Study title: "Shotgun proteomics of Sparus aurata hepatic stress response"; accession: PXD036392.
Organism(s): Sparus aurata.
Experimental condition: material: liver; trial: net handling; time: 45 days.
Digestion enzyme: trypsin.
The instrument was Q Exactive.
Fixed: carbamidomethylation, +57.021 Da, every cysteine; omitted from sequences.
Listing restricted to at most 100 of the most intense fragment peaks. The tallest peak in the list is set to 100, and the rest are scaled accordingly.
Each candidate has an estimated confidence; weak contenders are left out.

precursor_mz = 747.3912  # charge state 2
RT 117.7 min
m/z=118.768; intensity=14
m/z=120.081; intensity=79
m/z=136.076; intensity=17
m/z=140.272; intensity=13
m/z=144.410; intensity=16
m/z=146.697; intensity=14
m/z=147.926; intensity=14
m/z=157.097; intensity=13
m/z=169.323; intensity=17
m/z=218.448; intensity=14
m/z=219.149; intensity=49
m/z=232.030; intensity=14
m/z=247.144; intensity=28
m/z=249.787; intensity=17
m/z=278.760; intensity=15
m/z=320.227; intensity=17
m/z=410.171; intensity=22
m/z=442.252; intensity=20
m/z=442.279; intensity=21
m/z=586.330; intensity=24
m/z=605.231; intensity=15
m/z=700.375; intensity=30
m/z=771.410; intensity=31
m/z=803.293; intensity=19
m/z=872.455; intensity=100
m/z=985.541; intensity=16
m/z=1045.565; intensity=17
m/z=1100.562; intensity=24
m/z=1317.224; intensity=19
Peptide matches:
1. VFFDITANGSPLGR - 99%
Molecular formula: C68H104N18O20
Calculated monoisotopic mass: 1492.7674 Da
Bond coverage: 8 of 13
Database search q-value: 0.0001
From protein: Peptidyl-prolyl cis-trans isomerase (LOC115581389, A0A671TNN9)
Location: 6-19
Protein's organism: Sparus aurata
Precursor neutral mass: 1492.768 Da
Order not shown by the fragments: V1-F2, G9-S10, P11-R14
What each peak is: 442.279 -> y4; 586.330 -> y6; 700.375 -> y7; 771.410 -> y8; 872.455 -> y9; 985.541 -> y10; 1100.562 -> y11; 247.144 -> b2; 219.149 -> a2; 410.171 -> internal FFD; 120.081 -> Imm-F